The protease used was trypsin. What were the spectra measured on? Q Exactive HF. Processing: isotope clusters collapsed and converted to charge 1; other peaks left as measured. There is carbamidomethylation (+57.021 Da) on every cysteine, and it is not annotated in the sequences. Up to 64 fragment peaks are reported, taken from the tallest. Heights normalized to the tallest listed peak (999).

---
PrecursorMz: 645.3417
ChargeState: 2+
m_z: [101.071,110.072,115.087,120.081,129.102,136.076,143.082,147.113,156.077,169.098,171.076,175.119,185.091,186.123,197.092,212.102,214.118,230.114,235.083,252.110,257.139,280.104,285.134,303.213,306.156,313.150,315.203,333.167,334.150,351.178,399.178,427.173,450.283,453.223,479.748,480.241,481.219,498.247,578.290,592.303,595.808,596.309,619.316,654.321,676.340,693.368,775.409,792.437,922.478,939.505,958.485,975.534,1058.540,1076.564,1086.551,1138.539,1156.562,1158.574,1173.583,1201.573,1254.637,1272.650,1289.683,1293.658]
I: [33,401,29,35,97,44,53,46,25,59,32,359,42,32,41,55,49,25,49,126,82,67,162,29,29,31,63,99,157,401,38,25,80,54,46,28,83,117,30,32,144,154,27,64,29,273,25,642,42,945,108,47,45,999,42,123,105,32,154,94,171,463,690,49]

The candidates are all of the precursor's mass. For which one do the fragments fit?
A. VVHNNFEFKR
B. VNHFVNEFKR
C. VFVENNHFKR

VNHFVNEFKR, candidate B.

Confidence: high
Fragment matches: y1 (175.119), y2 (303.213), y3 (450.283), y5 (693.368), y6 (792.437), y7 (939.505), y8 (1076.564), y9++ (595.808), b2 (214.118), b3 (351.178), b4 (498.247), y5-NH3 (676.340), y6-NH3 (775.409), y7-NH3 (922.478), y9-NH3 (1173.583), b2-NH3 (197.092), b3-H2O (333.167), b3-NH3 (334.150), b4-H2O (480.241), b4-NH3 (481.219), a2 (186.123), p (1289.683), internal-NH (252.110), internal-HF-CO (257.139), internal-HF (285.134), internal-NHF (399.178), Imm-H (110.072), Imm-F (120.081), y9++ isotope (596.309)